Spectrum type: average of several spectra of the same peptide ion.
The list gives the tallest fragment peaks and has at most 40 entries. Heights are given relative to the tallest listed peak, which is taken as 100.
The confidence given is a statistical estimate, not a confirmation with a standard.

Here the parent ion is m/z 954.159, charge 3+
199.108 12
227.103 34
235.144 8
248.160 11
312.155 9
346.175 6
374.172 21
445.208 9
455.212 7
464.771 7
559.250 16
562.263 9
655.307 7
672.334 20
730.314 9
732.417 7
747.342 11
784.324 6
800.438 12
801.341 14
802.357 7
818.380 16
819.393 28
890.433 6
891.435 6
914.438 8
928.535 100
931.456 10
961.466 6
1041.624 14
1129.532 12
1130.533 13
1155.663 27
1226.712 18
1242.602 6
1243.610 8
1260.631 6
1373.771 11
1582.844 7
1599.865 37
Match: YVNNAN(+0.98)AALESLPEFANLPVEELITK, likely or YVNN(+0.98)ANAALESLPEFANLPVEELITK, long shot or YVN(+0.98)NANAALESLPEFANLPVEELITK, long shot
Too few site-determining ions to place the modification firmly.
Interpreted peaks (top candidate): [(199.108, "internal PE-28"), (227.103, "internal PE"), (235.144, "a2"), (248.160, "y2"), (374.172, "internal PEF"), (445.208, "internal PEFA"), (455.212, "internal PVEE"), (464.771, "y8^2+"), (559.250, "internal PEFAN"), (562.263, "b5"), (672.334, "internal PEFANL"), (730.314, "b7-18"), (732.417, "y6"), (800.438, "y14^2+"), (801.341, "b8-18"), (802.357, "b8-18 isotope"), (914.438, "b9-18"), (928.535, "y8"), (1041.624, "y9"), (1130.533, "b11-18"), (1155.663, "y10"), (1226.712, "y11"), (1243.610, "b12-18"), (1373.771, "y12"), (1582.844, "y14-17"), (1599.865, "y14")]

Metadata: The sample was sourced from Escherichia coli. Note that fragmentation was by HCD.